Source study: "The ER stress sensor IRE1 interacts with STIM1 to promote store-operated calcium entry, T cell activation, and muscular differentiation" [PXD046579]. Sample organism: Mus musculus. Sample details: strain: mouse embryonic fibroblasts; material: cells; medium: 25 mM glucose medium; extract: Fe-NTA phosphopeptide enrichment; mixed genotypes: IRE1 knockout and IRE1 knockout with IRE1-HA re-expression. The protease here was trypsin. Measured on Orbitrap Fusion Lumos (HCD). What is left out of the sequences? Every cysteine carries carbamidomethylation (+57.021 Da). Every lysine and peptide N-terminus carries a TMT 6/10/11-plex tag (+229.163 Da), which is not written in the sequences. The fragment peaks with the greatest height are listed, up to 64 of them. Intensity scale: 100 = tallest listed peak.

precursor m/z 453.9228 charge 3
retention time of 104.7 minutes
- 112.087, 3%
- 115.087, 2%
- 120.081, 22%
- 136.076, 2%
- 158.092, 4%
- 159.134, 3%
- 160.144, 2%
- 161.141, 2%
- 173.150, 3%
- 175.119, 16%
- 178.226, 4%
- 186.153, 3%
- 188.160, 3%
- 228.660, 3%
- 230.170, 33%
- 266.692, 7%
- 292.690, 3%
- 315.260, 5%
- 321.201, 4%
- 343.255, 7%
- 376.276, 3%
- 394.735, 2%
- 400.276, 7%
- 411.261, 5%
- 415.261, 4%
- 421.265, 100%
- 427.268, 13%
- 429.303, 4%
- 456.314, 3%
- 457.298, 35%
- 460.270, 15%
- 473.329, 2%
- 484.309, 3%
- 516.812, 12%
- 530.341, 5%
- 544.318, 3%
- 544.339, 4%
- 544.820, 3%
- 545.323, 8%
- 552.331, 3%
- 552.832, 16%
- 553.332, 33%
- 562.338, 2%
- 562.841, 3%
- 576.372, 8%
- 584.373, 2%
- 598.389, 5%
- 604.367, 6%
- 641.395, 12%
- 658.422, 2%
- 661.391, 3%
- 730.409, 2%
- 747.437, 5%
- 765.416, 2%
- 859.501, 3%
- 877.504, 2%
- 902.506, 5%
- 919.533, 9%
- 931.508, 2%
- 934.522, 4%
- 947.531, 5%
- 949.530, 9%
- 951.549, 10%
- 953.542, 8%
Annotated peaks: parent-H3PO4 3+ (421.265); b3 (457.298); whole tag (230.170); imm. F (120.081); y1 (175.119); y7-H3PO4 2+ (460.270); y7-H3PO4 (919.533); a4 (576.372); b2 (400.276); b1 (343.255); y2 2+ (266.692); b4 (604.367); a1 (315.260); a3 (429.303); b7-H3PO4 2+ (544.339); y1-NH3 (158.092); b5 (661.391); imm. R-NH3 (112.087); b6-H3PO4 (730.409); y4-H3PO4 (658.422)
Match: LGGFGS[Phospho]KR
ID confidence: secure, 99%
Competing matches: none found
Elemental formula: C52[13C]8H101N14[15N]2O17P
Intensity explained: 56%
Bonds covered: 7 of 7
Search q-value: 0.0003
Protein: Chromodomain-helicase-DNA-binding protein 4 (Chd4, Q6PDQ2)
Protein's organism: Mus musculus